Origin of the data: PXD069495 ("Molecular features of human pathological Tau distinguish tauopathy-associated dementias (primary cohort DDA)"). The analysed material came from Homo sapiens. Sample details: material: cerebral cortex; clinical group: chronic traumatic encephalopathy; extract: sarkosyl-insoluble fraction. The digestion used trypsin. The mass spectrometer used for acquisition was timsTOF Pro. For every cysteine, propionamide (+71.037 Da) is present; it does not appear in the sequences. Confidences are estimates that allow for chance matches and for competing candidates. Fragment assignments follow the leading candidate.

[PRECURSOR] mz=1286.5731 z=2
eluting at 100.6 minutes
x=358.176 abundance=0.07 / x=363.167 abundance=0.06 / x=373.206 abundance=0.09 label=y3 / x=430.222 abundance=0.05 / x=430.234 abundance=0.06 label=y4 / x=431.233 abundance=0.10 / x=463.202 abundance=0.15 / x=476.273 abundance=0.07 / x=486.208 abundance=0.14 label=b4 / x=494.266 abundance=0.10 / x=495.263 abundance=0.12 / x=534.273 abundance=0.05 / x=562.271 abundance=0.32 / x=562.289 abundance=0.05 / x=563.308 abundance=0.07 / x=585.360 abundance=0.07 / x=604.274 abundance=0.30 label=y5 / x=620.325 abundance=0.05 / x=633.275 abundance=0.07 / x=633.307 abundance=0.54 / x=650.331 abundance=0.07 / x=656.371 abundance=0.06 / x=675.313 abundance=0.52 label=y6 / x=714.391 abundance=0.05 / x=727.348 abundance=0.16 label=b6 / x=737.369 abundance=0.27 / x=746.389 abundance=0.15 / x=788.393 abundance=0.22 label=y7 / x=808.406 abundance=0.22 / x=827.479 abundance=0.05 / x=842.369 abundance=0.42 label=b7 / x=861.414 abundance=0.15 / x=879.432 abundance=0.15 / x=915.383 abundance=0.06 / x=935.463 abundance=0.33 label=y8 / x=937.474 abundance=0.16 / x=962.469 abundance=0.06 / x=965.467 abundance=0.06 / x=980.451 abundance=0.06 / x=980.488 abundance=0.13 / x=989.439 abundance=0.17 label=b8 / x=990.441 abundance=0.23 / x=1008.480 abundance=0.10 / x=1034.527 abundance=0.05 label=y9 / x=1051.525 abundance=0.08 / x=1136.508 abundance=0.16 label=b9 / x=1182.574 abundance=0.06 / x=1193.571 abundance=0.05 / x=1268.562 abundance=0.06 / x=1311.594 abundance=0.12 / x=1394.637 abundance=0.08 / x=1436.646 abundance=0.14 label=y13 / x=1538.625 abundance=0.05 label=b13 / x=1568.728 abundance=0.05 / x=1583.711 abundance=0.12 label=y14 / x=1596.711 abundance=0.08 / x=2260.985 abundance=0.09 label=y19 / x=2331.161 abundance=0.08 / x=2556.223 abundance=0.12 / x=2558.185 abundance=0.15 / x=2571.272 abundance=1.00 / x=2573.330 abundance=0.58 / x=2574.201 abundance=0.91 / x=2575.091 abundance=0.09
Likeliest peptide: [-17.0265]-QVTCLQDFFGDDDVFIACGPEK
Probability: 99%
Mods: cyclisation to pyroglutamate on the N-terminus; Error: +0.7 ppm; Matched intensity: 29%; Bond coverage: 13 of 21; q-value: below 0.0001; Observed mass: 2571.132 Da; Stretches of unproven order: Q1-T3, L5-Q6, G10-D13, P20-K22